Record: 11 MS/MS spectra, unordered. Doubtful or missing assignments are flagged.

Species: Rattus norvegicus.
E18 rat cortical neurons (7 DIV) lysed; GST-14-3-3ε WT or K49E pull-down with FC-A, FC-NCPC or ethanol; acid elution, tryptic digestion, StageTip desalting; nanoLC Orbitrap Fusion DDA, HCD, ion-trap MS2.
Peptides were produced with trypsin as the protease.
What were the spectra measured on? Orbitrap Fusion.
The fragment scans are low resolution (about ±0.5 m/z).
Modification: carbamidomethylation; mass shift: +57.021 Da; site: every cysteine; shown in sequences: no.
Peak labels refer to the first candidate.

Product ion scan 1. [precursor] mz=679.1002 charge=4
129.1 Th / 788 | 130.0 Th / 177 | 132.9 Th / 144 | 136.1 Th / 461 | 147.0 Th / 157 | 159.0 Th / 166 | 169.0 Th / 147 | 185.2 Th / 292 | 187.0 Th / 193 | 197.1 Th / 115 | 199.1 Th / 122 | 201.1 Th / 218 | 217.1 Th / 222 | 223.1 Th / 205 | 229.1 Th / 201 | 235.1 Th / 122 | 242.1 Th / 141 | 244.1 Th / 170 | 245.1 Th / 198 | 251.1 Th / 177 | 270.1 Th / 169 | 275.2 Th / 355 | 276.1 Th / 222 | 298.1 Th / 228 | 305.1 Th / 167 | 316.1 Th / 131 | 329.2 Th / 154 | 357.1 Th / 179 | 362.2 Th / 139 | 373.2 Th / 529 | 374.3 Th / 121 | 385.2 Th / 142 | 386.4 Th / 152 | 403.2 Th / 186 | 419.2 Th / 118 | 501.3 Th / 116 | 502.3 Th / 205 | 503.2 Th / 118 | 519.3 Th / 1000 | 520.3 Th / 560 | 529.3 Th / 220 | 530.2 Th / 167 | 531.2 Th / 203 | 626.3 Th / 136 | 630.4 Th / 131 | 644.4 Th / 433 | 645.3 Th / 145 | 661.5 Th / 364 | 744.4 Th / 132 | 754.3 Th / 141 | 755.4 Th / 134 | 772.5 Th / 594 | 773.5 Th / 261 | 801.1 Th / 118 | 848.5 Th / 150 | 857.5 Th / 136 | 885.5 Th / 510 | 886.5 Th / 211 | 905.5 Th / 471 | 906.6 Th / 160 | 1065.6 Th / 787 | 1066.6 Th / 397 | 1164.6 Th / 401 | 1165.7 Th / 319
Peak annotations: y1 +K at 147.0, y2 +K at 275.2, y4 +PF at 519.3, y7 +SIE at 848.5, y8 +G at 905.5, y9 +C at 1065.6, y10 +V at 1164.6, y14²⁺ at 801.1, b2 +KI at 242.1, b3 +S at 329.2, b5 +SL at 529.3, b6 +D at 644.4, b8 +QL at 885.5, y1-H2O at 129.1, y4-NH3 at 502.3, b6-H2O at 626.3, a8 at 857.5, y4-H2O or a5 at 501.3, y6-NH3 or a7 at 744.4, y13²⁺ or b7 at 772.5, imm Y at 136.1, b6 13C at 645.3, b8 13C at 886.5, y8 13C at 906.6, y9 13C at 1066.6, y10 13C at 1165.7
Ranking:
1. KISSLDQLVEGESYVCGSIEPFKK [almost certain]
Mods: only the fixed ones; Elemental formula: C120H193N29O40S; Share of listed intensity explained: 54%; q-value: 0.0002

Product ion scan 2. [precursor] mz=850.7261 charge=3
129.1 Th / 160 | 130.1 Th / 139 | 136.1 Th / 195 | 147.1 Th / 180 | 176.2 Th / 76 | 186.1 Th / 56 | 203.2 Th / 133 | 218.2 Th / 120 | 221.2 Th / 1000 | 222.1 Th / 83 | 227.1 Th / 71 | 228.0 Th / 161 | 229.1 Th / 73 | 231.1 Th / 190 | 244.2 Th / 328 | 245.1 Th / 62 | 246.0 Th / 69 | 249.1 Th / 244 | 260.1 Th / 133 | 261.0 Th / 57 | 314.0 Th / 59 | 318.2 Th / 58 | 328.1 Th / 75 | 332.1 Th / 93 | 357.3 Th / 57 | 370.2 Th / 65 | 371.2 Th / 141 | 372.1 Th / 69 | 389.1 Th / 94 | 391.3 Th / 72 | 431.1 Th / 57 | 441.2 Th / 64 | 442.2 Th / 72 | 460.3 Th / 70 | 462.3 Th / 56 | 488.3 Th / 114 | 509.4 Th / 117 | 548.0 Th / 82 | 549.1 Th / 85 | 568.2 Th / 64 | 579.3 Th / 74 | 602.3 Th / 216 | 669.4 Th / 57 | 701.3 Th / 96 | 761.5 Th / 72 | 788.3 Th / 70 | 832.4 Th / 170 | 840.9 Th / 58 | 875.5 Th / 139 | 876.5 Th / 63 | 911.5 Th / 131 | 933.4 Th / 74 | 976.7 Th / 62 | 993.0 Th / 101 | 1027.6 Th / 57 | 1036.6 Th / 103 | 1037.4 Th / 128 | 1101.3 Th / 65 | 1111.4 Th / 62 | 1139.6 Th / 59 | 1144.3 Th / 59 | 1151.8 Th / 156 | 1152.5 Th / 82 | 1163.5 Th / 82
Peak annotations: y1 +K at 147.1, y2 +I at 260.1, y5 +GGN at 488.3, y6 +N at 602.3, y9 +SSV at 875.5, y10 +T at 976.7, y11 +Y at 1139.6, y16²⁺ at 840.9, y18²⁺ +AA at 911.5, y19²⁺ +Y at 993.0, y20²⁺ +S at 1036.6, y21²⁺ +E at 1101.3, y22²⁺ +T at 1151.8, b2 +TF at 249.1, y1-H2O at 129.1, y3-NH3 at 357.3, b2-H2O at 231.1, b3-H2O at 332.1, a2 at 221.2, y7 or a6 at 701.3, imm Y at 136.1, y9 13C at 876.5
Ranking:
1. TFTESYAARPDGDYTSSVNGGNIK [almost certain]
Mods: none; Elemental formula: C109H164N30O41; Share of listed intensity explained: 49%; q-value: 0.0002

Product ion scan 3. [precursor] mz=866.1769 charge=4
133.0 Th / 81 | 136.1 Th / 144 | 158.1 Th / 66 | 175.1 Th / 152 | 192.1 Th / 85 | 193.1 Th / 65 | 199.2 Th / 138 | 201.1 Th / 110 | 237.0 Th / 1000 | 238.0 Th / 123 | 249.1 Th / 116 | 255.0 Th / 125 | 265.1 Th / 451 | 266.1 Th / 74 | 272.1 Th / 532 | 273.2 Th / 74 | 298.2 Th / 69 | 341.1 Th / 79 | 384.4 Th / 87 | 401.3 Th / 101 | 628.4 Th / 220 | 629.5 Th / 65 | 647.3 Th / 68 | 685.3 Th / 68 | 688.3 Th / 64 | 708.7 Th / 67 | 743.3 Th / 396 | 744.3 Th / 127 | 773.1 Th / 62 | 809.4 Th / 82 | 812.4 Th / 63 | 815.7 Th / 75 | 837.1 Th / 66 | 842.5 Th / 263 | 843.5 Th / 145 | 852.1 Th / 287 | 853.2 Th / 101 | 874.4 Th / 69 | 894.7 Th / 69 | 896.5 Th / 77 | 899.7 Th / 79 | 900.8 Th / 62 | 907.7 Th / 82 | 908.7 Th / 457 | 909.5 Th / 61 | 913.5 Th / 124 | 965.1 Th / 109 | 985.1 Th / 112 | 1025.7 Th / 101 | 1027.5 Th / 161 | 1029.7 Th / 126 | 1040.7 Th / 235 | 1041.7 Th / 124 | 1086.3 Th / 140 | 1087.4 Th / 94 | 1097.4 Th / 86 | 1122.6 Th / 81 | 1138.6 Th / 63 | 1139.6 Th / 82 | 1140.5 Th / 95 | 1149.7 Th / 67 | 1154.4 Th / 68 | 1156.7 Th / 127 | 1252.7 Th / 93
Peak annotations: y1 +R at 175.1, y2 +P at 272.1, y3 +E at 401.3, y3²⁺ at 201.1, y5 +NL at 628.4, y6 +D at 743.3, y7 +V at 842.5, y8 +A at 913.5, y9 +N at 1027.5, y10 +E at 1156.7, y20²⁺ at 1139.6, b2 +TY at 265.1, b2²⁺ at 133.0, b18²⁺ at 1040.7, b19²⁺ +I at 1097.4, y1-NH3 at 158.1, y8-NH3 at 896.5, y10-H2O at 1138.6, b6-H2O at 647.3, a2 at 237.0, imm Y at 136.1, y5 13C at 629.5, y6 13C at 744.3, y7 13C at 843.5
Ranking:
1. TYLSAEYNLETSRHEGLDIIENAVDNLEPR [highly likely]
Mods: none; Elemental formula: C149H233N41O54; Share of listed intensity explained: 55%; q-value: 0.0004

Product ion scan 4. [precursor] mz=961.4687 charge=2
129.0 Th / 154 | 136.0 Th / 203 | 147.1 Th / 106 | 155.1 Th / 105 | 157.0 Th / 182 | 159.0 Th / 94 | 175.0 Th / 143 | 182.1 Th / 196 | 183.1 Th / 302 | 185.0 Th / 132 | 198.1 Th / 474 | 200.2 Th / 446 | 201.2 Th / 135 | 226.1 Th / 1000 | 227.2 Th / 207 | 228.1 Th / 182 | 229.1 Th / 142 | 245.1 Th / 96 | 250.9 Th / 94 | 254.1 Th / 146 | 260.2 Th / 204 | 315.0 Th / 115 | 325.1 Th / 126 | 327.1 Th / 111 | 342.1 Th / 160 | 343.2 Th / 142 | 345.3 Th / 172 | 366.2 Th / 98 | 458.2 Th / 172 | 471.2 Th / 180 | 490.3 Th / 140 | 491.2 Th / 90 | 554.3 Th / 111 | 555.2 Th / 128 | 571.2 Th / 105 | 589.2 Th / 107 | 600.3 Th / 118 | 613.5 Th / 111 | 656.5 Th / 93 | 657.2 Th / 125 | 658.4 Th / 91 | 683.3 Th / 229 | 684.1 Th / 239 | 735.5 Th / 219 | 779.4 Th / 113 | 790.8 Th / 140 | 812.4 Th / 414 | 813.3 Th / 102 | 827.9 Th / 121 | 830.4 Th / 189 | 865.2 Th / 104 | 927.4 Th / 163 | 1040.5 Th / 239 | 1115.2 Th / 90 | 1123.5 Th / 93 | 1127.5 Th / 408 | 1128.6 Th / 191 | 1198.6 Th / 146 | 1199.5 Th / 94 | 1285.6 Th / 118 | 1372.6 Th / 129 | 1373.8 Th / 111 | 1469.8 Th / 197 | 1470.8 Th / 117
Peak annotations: y1 +R at 175.0, y5 at 683.3, y6 +E at 812.4, y7 +D at 927.4, y8 +L at 1040.5, y9 +S at 1127.5, y10 +A at 1198.6, y11 +S at 1285.6, y12 +S at 1372.6, y13 +P at 1469.8, y13²⁺ at 735.5, b2 +QV at 228.1, b3 +P at 325.1, y1-H2O at 157.0, a2 at 200.2, imm Y at 136.0, y6 13C at 813.3, y9 13C at 1128.6, y10 13C at 1199.5, y13 13C at 1470.8
Ranking:
1. QVPQPSSASLDEYTLMR [almost certain]
Mods: none; Elemental formula: C82H132N22O29S; Share of listed intensity explained: 36%; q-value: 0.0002

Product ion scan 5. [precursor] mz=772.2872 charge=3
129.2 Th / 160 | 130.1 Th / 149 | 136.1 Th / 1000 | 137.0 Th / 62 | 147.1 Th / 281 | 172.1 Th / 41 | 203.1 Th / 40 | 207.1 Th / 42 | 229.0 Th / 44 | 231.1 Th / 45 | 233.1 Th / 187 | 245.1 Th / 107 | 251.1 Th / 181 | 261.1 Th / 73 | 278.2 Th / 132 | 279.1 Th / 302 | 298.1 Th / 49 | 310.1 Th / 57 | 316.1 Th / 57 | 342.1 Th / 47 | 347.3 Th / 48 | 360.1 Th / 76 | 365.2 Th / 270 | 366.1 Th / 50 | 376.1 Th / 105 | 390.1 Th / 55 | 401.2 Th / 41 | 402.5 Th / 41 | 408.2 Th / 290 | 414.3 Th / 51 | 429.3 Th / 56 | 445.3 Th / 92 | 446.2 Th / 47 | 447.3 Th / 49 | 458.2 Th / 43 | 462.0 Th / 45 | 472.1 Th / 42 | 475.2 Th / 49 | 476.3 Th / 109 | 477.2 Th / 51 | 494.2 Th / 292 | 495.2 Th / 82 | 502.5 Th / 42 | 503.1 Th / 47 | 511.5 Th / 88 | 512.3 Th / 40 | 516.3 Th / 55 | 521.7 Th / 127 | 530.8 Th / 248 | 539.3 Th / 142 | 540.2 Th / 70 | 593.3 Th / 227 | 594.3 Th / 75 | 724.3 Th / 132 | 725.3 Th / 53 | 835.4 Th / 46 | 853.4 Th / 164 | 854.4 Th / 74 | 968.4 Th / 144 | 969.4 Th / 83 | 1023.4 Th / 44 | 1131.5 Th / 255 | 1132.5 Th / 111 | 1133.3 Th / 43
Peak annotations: none made
Ranking: no reliable match

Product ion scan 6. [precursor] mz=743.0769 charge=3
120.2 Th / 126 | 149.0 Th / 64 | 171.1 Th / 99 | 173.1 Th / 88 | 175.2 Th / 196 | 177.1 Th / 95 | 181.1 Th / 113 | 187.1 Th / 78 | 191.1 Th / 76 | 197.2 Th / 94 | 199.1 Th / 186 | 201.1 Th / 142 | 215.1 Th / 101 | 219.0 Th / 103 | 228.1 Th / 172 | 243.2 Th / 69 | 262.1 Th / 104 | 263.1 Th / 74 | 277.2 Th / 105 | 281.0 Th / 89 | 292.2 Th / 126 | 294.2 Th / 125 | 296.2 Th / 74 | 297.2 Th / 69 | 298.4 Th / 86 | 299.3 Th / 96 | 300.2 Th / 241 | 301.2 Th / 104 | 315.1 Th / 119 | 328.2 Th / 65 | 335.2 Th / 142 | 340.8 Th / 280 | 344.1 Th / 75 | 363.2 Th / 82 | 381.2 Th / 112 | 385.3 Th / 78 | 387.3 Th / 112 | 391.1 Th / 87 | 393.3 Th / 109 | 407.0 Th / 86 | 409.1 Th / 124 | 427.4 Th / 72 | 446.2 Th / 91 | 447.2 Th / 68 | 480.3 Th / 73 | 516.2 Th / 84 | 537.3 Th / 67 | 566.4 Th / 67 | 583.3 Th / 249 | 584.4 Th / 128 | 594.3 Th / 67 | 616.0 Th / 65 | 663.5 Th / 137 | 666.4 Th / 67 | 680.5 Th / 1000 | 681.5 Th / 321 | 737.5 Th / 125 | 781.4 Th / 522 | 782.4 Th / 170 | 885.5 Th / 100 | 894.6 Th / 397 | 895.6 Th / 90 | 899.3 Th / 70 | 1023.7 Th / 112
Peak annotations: y1 +R at 175.2, y3 +VL at 387.3, y5 +PV at 583.3, y5²⁺ at 292.2, y6 +P at 680.5, y6²⁺ at 340.8, y7 +T at 781.4, y8 +I at 894.6, y9 +E at 1023.7, b2 +MS at 219.0, b4 +VQ at 446.2, y5-NH3 at 566.4, y6-NH3 at 663.5, b2-H2O at 201.1, b3-H2O at 300.2, a2 at 191.1, imm F at 120.2, y5 13C at 584.4, y6 13C at 681.5, y7 13C at 782.4, y8 13C at 895.6
Ranking:
1. MSVQPTVSLGGFEITPPVVLR [almost certain]
Mods: none; Elemental formula: C101H167N25O29S; Share of listed intensity explained: 54%; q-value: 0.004

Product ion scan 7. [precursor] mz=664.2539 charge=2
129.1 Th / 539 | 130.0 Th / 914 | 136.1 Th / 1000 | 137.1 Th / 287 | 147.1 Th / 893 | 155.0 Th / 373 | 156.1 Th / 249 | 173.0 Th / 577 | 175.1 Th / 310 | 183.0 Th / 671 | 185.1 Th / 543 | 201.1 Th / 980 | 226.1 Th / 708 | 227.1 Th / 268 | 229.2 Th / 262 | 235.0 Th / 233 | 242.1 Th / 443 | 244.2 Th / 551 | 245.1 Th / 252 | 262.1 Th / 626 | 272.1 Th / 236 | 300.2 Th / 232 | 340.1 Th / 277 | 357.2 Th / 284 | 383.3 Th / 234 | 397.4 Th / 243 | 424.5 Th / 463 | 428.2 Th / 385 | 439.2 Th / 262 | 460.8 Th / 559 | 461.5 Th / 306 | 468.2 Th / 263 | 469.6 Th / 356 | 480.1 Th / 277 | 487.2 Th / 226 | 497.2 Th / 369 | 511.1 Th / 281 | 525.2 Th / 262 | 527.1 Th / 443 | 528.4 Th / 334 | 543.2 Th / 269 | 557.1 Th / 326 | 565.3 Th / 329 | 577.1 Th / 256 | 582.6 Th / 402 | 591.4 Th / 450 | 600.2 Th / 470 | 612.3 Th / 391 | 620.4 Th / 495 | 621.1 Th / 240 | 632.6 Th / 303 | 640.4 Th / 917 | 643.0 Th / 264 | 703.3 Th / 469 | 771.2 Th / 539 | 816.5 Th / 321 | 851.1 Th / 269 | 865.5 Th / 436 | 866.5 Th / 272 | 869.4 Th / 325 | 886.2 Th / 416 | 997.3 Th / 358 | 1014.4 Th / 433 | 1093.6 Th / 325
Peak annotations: none made
Ranking: none found

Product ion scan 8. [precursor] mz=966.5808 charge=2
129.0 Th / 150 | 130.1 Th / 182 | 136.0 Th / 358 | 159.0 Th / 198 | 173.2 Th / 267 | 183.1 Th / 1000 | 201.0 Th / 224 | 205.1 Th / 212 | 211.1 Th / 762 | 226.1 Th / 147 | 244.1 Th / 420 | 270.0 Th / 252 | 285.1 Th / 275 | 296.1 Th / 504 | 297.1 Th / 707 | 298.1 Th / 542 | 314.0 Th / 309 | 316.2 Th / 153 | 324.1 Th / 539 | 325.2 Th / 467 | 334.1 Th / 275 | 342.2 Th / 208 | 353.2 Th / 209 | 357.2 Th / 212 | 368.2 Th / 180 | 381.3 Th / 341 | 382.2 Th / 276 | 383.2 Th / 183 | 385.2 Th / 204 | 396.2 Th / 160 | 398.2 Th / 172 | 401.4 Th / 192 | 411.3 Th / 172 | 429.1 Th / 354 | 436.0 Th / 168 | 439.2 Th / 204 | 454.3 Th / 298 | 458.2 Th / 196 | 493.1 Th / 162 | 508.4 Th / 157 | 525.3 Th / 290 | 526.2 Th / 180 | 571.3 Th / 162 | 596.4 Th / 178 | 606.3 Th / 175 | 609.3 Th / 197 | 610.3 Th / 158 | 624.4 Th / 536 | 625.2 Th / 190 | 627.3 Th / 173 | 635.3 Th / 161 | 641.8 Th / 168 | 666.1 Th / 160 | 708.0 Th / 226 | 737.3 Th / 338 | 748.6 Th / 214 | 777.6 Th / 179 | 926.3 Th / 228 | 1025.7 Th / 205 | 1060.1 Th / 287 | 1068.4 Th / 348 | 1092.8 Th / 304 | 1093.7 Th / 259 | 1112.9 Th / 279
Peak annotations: none made
Ranking: unidentified

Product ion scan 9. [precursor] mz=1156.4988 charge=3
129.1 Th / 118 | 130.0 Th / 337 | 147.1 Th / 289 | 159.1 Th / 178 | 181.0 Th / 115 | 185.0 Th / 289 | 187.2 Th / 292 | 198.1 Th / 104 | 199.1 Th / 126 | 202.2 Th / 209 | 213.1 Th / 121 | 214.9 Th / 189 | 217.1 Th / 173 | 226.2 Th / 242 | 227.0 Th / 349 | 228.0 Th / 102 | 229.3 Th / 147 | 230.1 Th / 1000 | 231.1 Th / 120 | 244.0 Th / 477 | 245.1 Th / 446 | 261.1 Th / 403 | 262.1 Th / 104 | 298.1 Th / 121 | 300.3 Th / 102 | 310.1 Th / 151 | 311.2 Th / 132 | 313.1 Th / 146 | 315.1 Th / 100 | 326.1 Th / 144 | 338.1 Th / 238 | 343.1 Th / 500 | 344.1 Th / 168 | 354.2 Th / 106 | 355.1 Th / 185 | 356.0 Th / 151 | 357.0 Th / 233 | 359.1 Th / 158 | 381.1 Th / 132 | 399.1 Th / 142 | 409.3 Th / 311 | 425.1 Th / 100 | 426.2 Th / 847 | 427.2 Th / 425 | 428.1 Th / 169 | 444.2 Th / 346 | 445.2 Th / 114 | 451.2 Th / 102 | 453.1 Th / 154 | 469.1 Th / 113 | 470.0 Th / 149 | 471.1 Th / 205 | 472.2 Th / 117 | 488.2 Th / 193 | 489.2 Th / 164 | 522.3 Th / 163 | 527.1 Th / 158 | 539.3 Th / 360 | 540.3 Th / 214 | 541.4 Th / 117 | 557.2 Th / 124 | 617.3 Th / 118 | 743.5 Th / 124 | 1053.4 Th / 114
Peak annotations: none made
Ranking: unknown

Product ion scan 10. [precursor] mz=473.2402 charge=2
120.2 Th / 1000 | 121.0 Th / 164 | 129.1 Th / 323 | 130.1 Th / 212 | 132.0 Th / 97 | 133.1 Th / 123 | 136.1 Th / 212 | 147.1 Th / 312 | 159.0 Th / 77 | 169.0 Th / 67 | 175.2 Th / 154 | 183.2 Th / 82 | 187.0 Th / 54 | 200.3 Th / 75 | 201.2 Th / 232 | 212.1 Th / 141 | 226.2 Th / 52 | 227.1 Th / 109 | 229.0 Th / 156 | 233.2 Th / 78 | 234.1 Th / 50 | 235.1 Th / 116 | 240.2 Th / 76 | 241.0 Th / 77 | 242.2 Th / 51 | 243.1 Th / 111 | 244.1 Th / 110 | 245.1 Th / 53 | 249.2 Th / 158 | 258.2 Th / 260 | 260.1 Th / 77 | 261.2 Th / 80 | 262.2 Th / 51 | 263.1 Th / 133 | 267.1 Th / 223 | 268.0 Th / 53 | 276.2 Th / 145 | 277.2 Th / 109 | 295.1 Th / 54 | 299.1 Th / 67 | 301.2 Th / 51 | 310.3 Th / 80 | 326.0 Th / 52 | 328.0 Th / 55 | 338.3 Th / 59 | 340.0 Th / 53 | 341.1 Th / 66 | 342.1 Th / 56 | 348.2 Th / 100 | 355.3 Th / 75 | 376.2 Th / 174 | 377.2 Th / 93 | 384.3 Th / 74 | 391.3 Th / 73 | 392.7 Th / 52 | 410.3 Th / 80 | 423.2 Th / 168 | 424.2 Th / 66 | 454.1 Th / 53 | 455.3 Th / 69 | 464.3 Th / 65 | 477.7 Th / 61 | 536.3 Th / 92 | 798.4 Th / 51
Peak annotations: y1 +K at 147.1, y2 +E at 276.2, y3 +F at 423.2, y4 +L at 536.3, y6 +FD at 798.4, b2 +FF at 295.1, b3 +D at 410.3, y1-H2O at 129.1, y2-H2O at 258.2, a2 at 267.1, y3 13C at 424.2
Ranking:
1. FFDLFEK [highly likely]
Mods: none; Elemental formula: C48H64N8O12; Share of listed intensity explained: 23%; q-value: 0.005

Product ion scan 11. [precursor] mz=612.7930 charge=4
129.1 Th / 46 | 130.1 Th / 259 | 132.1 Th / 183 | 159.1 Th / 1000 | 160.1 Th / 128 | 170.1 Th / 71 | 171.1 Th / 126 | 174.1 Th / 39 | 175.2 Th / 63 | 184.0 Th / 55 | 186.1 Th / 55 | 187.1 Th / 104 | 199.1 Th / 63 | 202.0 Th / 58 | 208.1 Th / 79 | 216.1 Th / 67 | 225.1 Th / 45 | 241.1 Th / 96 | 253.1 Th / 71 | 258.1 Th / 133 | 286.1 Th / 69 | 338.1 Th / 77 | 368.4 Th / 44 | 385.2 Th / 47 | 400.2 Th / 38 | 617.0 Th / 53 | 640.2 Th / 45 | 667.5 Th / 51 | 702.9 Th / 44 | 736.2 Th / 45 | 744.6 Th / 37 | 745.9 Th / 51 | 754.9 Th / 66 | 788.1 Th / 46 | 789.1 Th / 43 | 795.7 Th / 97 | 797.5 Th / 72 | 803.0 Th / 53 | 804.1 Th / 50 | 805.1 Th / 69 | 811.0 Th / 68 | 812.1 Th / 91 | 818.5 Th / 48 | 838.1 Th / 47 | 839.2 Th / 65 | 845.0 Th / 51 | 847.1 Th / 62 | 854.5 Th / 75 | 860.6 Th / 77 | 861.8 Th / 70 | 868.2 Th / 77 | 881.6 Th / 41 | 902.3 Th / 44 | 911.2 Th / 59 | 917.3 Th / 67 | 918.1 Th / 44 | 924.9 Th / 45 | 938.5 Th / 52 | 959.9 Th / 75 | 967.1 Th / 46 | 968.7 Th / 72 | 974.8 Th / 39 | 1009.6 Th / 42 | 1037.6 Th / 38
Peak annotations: none made
Ranking: no reliable match